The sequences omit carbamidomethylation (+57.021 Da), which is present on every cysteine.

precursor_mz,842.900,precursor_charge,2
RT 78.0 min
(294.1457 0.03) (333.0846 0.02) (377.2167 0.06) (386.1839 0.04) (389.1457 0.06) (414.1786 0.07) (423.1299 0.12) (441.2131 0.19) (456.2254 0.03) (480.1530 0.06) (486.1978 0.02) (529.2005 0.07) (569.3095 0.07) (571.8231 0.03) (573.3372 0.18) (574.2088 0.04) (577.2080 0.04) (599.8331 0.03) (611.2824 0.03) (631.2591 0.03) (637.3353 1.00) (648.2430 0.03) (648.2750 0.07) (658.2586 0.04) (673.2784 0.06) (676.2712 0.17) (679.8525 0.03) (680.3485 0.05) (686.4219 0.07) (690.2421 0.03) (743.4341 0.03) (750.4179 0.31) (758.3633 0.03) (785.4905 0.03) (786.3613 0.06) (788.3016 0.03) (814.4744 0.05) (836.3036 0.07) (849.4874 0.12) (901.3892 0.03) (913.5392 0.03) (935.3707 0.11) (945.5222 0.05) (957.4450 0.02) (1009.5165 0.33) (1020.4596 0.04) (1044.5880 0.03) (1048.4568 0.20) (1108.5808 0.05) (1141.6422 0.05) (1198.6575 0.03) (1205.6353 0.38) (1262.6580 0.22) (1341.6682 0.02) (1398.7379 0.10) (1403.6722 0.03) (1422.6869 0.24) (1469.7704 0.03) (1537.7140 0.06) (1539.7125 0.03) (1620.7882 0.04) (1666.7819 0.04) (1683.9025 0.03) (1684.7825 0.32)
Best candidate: FDCGPVCVLPVFM(ox)K
Match confidence: 0.99
Modified residues: oxidation on M13; Chemical formula: C76H117N17O20S3; Share of listed intensity explained: 80%; Bonds covered: 11 of 13; Order not fixed by the main ion series: P10-V11, M13-K14
Annotated peaks: {"294.15": "y2", "441.21": "y3", "637.34": "y5", "750.42": "y6", "849.49": "y7", "1009.52": "y8", "1108.58": "y9", "1205.64": "y10", "1262.66": "y11", "1422.69": "y12", "1537.71": "y13", "423.13": "b3", "480.15": "b4", "577.21": "b5", "676.27": "b6", "836.30": "b7", "935.37": "b8", "1048.46": "b9", "377.22": "y3-CH4SO", "573.34": "y5-CH4SO", "686.42": "y6-CH4SO", "785.49": "y7-CH4SO", "945.52": "y8-CH4SO", "1044.59": "y9-CH4SO", "1141.64": "y10-CH4SO", "1198.66": "y11-CH4SO", "658.26": "b6-H2O", "648.28": "a6", "1020.46": "a9", "1684.78": "precursor", "333.08": "internal DCG", "414.18": "internal CGPV", "456.23": "internal PVCV", "569.31": "internal PVCVL"}
Likely also present: ITAPDMAAVAGAANVAIK, charge 2, m/z 842.45; its peaks: y8 743.43, y9 814.47, y10 913.54, y15 1398.74, y16 1469.77

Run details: Proteins were subjected to digestion with trypsin. MS/MS acquired on timsTOF Pro.